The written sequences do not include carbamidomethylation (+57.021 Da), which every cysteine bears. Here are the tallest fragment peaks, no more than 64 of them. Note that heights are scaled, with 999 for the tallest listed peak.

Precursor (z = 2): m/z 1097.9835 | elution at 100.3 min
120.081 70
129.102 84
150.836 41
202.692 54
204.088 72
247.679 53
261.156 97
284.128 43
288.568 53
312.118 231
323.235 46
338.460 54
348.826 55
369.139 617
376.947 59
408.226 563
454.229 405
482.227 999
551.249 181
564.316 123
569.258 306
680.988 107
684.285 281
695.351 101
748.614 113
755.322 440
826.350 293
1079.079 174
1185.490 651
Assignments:
120.081 → imm(F)
129.102 → y1-18
261.156 → y2
284.128 → a3
312.118 → b3
369.139 → b4
408.226 → y3
454.229 → a5
482.227 → b5
551.249 → b6-18
564.316 → y5
569.258 → b6
684.285 → b7
695.351 → y6
755.322 → b8
826.350 → b9
1185.490 → y10
Match: (-17.03)-QEAGLSDAAAIMDEDMGVFNK
Confidence: very strong
Modifications: cyclisation to pyroglutamate on the N-terminus | Formula: C92H143N23O35S2 | Calculated mass: 2193.9558 Da | Precursor mass error: -1.5 ppm | Share of listed intensity explained: 86% | Cleavages seen: 12 of 20 | Source protein: Myosin-A (MyoA, Q8IDR3) | Neutral mass: 2193.952 Da | Residues the ladder does not order: Q1-A3, A10-I11, M12-D15, G17-V18, N20-K21

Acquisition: The material is from Plasmodium falciparum 3D7. The sample: strain: 3D7; material: schizont-stage parasites (saponin-lysed infected erythrocytes); treatment: vehicle (DMSO); time: 11 hours labelling, 34 to 45 hours post-invasion; medium: RPMI 1640 with Albumax II; extract: YnMyr-labelled proteins, neutravidin enriched. Protease used: trypsin. The mass spectrometer used for acquisition was Q Exactive.